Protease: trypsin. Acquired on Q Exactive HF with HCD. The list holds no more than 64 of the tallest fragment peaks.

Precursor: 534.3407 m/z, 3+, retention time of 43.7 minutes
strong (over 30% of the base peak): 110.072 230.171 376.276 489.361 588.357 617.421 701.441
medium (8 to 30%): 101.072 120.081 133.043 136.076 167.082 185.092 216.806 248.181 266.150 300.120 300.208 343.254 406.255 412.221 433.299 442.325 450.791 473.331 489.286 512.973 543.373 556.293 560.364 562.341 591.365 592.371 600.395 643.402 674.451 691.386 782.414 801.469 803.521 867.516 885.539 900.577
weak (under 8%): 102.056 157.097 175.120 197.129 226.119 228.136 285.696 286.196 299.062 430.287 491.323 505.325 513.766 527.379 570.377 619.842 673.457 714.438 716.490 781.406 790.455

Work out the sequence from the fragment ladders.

The neutral mass is 1600.000 Da for the 3+ precursor at m/z 534.3407.

y ladder, read from the C-terminal end, beginning with water plus a proton (19.018):
y1 376.276: +357.258 = K(+229.16)
y2 489.361: +113.085 = L/I
y3 617.421: +128.060 = Q
y4 716.490: +99.069 = V
y5 803.521: +87.031 = S
y6 900.577: +97.056 = P
Last y ion to MH+: 700.43 = a stretch of undetermined residues

We read the b series from the N-terminus, starting from a proton (1.007):
b? 489.286: +488.279 = a gap that fits C(+57.02) + V, or M + Q, after taking off the terminal +229.16 (order open)
b? 588.357: +99.071 = V
b? 701.441: +113.084 = L/I

Partial sequence: <488.279>VLPSVQLK[TMT6plex]. L stands for leucine or isoleucine, which have the same mass.

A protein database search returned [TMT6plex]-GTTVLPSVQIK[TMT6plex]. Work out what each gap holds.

[TMT6plex]-GTT accounts for the 488.279 gap (calc. 488.280).
Its calculated mass is 1599.997 Da, and the precursor gives 1600.000.

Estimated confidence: 99%
Fragment ions: imm. Q 101.07; internal PS-CO 157.10; internal PS-H2O 167.08; internal PS 185.09; internal VQ 228.14; tag ion 230.17; y1 376.28; internal PSVQ 412.22; y6 2+ 450.79; b3 489.29; y2 489.36; a4 560.36; b4 588.36; y3-NH3 600.40; y3 617.42; b5 701.44; y4 716.49; y5 803.52; b7-H2O 867.52; y6 900.58